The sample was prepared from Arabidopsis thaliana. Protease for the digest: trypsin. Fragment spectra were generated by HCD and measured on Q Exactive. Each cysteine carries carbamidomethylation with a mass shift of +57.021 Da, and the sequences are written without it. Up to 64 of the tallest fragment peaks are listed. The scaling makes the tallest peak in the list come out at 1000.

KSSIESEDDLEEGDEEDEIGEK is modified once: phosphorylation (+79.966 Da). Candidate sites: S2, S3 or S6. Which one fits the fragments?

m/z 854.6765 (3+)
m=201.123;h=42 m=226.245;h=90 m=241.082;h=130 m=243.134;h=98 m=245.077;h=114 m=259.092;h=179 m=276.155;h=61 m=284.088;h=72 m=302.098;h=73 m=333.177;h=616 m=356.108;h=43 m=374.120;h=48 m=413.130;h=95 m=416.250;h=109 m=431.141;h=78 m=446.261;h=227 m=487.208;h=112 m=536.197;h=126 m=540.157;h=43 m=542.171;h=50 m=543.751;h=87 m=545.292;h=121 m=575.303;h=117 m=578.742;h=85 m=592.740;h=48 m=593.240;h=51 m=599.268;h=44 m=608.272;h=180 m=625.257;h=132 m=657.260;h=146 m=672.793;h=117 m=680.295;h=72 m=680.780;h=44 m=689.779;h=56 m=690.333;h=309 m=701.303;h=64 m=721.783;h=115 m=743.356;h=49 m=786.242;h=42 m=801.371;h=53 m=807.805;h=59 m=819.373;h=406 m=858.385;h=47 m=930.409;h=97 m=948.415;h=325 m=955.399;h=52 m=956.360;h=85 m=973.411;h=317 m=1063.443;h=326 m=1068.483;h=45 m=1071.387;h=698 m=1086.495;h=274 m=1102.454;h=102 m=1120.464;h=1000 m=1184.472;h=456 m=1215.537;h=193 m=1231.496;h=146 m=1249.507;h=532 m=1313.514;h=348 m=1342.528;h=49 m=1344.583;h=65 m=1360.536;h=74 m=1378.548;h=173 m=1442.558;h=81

Supporting ion data: b4 at 416.250 and b5 at 545.292. Fit: S6, not S3. Modification at S6 explains b4 at 416.250 and b5 at 545.292; modification at S2 does not. S6 is the site: KSSIES[Phospho]EDDLEEGDEEDEIGEK.

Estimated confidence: 95%
Fragment assignments: y10 1120.464; b9 1071.387; y3 333.177; y11 1249.507; b10 1184.472; y7 819.373; b11 1313.514; y9 1063.443; y8 948.415; b9-H3PO4 973.411; y6 690.333; b10-H3PO4 1086.495; y4 446.261; b11-H3PO4 1215.537; b11-H3PO4^2 608.272; int(EE) 259.092; y12 1378.548; y11-H2O 1231.496; b11^2 657.260; y11^2 625.257; int(EE-H2O) 241.082; b9^2 536.197; b5 545.292; y5 575.303; b12-H3PO4^2 672.793; b12^2 721.783; int(ED) 245.077; b9-H3PO4^2 487.208; b4 416.250; y10-H2O 1102.454; int(IE) 243.134; y8-H2O 930.409; b10-H3PO4^2 543.751; b8 956.360; b12 1442.558; int(EEGD) 431.141; y12-H2O 1360.536; int(EGD) 302.098; int(EGD-H2O) 284.088; b12-H3PO4 1344.583; b13-H3PO4^2 701.303; y2 276.155; b14^2 807.805; y12^2 689.779; b10^2 13C 593.240; b7-H3PO4 743.356; b10^2 592.740; int(DEE) 374.120; b8-H3PO4 858.385; int(DEE-H2O) 356.108; int(SI) 201.123